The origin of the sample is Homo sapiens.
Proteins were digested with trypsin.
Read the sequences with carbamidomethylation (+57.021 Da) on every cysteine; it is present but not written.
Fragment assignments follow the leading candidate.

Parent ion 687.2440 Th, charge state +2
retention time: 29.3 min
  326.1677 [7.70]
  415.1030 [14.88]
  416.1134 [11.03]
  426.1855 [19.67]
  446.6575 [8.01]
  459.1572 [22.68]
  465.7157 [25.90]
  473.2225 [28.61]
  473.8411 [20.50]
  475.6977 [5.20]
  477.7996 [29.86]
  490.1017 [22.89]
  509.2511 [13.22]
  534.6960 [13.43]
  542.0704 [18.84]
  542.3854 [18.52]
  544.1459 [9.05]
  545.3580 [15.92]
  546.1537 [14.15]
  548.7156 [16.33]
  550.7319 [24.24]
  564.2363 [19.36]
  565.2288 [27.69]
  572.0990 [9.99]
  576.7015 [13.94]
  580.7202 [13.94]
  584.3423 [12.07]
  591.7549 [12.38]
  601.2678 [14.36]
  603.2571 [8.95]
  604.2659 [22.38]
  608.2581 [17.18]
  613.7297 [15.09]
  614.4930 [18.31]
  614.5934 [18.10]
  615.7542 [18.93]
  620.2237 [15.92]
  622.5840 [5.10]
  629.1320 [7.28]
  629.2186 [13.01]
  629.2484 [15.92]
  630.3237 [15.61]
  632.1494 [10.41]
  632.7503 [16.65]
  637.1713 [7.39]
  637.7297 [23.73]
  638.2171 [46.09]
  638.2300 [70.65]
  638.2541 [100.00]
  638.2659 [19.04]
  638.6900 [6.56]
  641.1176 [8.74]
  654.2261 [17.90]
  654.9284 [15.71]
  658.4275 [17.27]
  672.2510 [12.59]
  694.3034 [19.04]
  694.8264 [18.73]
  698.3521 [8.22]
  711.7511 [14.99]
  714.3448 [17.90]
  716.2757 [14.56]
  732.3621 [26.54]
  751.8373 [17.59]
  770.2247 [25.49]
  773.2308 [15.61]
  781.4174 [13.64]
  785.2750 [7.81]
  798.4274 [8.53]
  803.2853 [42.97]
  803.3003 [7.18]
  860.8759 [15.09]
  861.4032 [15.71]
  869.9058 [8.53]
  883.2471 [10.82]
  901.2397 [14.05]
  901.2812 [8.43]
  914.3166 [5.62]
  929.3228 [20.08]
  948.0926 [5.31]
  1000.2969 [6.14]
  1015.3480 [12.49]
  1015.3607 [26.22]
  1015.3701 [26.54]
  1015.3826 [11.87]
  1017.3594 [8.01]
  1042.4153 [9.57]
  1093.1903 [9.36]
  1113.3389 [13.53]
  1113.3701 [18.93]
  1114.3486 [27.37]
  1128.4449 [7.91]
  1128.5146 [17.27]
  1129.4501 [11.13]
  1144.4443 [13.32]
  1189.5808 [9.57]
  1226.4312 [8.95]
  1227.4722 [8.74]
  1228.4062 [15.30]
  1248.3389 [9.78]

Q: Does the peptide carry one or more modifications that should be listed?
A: Yes. The peptide carries the following: phosphorylation on S2.

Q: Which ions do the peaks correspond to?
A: 638.2541 [prec-H3PO4++] | 803.2853 [b7-H3PO4] | 473.2225 [y4] | 732.3621 [y6] | 1015.3701 [b9-H3PO4] | 770.2247 [b6] | 604.2659 [y5] | 714.3448 [y6-H2O] | 861.4032 [y7] | 1113.3389 [b9] | 672.2510 [b6-H3PO4] | 1226.4312 [b10] | 1128.4449 [b10-H3PO4]

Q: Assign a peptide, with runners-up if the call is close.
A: DS[Phospho]DDEKMPDLE 99%